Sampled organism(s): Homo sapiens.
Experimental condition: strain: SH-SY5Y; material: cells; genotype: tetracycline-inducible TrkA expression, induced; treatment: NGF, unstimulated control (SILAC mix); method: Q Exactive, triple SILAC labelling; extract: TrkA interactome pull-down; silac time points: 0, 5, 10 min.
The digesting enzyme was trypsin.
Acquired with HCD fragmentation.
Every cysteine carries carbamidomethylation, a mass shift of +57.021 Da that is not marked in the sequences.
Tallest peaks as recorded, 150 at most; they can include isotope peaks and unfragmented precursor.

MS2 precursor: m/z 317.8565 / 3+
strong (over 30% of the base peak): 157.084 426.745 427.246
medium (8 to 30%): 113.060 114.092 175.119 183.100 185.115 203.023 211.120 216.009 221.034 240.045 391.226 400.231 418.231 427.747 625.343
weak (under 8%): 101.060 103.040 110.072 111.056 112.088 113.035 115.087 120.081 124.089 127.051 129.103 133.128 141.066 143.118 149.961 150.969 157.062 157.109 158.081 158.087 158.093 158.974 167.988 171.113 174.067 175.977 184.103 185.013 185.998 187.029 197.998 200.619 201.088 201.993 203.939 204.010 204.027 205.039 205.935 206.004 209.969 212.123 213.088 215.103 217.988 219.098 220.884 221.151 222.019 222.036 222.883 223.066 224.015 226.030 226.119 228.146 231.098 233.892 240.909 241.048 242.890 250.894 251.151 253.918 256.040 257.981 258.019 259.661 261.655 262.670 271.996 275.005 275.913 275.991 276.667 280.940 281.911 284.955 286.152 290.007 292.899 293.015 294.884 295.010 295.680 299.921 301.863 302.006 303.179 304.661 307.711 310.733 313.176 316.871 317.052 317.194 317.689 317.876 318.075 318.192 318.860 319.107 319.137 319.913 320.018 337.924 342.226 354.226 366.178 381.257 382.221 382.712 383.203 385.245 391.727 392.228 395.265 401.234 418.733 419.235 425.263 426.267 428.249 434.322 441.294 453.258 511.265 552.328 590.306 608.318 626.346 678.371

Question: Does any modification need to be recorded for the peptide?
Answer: The answer is no.

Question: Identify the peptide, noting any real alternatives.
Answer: VARPQPQR, probability 99%

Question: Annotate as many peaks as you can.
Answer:
y_1	175.119
y_2	303.179
y_3	400.231
y_3(2+)	200.619
y_5	625.343
y_5(2+)	313.176
y_6(2+)	391.226
y_7(2+)	426.745
b_2	171.113
b_5	552.328
b_5(2+)	276.667
y_1-H2O	157.109
y_1-NH3	158.093
y_2-NH3	286.152
y_3-H2O	382.221
y_3-NH3	383.203
y_4-NH3	511.265
y_5-NH3	608.318
y_5-NH3(2+)	304.661
y_6-NH3(2+)	382.712
y_7-NH3(2+)	418.231
a_2	143.118
int ARPQ	453.258
imm. R-NH3	112.088
y_6(2+) M+1	391.727
y_6(2+) M+2	392.228
y_3 M+1	401.234
y_7-NH3(2+) M+1	418.733
y_7-NH3(2+) M+2	419.235
y_7(2+) M+1	427.246
y_7(2+) M+2	427.747
y_7(2+) M+3	428.249
y_5 M+1	626.346

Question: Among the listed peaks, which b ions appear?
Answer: b2 and b5.

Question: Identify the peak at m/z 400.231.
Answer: Ion: y_3. m/z: 400.231. Corresponds to the last 3 residues (PQR), charge 1+.

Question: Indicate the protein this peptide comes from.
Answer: Retrotransposon-like protein 1 (RTL1, A6NKG5), residues 1115 to 1122.

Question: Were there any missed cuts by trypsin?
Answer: There are none.